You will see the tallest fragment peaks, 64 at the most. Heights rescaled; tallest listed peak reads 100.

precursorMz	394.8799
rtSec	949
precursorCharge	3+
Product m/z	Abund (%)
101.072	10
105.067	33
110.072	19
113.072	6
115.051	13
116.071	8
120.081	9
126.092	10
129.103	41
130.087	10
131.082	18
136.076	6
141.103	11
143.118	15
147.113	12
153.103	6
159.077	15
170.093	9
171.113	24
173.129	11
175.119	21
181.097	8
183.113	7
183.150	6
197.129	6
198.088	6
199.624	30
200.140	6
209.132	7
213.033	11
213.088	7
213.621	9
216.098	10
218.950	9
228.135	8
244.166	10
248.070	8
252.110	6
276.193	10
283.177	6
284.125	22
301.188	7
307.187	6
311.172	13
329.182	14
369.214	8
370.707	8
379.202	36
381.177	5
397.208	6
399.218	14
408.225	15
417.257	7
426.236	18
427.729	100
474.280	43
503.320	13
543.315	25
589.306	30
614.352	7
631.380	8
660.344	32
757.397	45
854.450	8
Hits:
1. LGGTPPADGK(+114.04)R - very strong, 99%
PTMs: a diglycine remnant of ubiquitin on K10
Formula: C49H83N17O17
Calculated monoisotopic mass: 1181.6153 Da
Precursor mass error: +2.2 ppm
Explained intensity: 56%
From protein: Zinc finger and BTB domain-containing protein 9 (ZBTB9, Q96C00)
Organism: Homo sapiens
Order not fixed by the main ion series: L1-G2
Annotation: [(115.051, "internal GG"), (131.082, "internal GT-CO"), (143.118, "a2"), (153.103, "b2-H2O"), (159.077, "internal GT"), (171.113, "b2"), (175.119, "y1"), (198.088, "internal GGT-H2O"), (200.140, "a3"), (209.132, "y2++"), (216.098, "internal GGT"), (228.135, "b3"), (284.125, "internal PAD"), (301.188, "a4"), (311.172, "b4-H2O"), (329.182, "b4"), (379.202, "y6++"), (381.177, "internal PPAD"), (408.225, "b5-H2O"), (417.257, "y2"), (426.236, "b5"), (427.729, "y7++"), (474.280, "y3"), (589.306, "y4"), (660.344, "y5"), (757.397, "y6"), (854.450, "y7")]

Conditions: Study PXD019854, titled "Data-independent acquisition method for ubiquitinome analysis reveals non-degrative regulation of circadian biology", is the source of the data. Source species: Homo sapiens. Sample conditions: strain: U2OS; material: cells; treatment: MG132 (proteasome inhibitor); dose: 10 µM; time: 4 h; medium: DMEM with 10% fetal bovine serum; extract: diGly (K-ε-GG) antibody enrichment; fraction: pool P1. Digest: trypsin. Tandem mass spectra were obtained on Q Exactive by means of HCD fragmentation.